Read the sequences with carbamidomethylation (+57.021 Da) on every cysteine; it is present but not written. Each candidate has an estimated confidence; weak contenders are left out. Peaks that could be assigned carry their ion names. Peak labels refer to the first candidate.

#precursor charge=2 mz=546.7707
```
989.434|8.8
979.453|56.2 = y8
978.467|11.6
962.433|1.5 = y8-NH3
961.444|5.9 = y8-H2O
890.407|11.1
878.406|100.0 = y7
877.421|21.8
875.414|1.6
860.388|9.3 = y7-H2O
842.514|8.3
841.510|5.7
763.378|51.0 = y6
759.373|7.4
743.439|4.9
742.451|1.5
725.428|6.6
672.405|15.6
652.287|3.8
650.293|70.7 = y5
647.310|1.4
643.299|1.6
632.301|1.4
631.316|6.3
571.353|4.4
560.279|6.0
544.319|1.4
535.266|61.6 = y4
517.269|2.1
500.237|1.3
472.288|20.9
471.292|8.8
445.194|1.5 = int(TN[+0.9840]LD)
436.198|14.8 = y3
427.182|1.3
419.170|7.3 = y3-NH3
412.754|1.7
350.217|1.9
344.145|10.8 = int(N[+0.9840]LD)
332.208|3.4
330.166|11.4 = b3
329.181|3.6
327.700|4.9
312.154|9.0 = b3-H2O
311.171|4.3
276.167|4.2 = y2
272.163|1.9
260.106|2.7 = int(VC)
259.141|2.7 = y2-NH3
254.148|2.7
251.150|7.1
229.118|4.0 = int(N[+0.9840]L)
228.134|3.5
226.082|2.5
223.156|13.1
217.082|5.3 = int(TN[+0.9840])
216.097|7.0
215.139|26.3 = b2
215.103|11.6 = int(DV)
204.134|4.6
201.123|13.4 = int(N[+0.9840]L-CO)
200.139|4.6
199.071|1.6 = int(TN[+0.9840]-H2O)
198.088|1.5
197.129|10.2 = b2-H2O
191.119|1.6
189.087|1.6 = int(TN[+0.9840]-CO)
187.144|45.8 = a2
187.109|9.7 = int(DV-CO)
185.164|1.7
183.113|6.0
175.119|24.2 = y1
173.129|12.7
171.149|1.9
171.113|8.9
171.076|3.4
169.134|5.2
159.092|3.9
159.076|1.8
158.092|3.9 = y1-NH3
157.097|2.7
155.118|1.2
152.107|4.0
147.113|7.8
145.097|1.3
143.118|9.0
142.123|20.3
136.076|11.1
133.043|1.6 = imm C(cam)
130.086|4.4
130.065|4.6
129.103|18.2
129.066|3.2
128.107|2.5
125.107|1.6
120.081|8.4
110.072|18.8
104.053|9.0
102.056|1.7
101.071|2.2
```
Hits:
1) ITN[+0.9840]LDVCTR [99%]
Modified residues: deamidation on N3
Intensity explained: 58%
Cleavages seen: 8 of 8
Protein's organism: Trypanosoma brucei

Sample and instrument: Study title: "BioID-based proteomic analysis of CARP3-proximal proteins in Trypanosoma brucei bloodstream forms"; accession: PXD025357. Biological source: Trypanosoma brucei. The protease used was trypsin. Measurements were performed with Q Exactive as the instrument. The peak lists were processed by MaxQuant, which moves fragments of known charge to their 1+ m/z.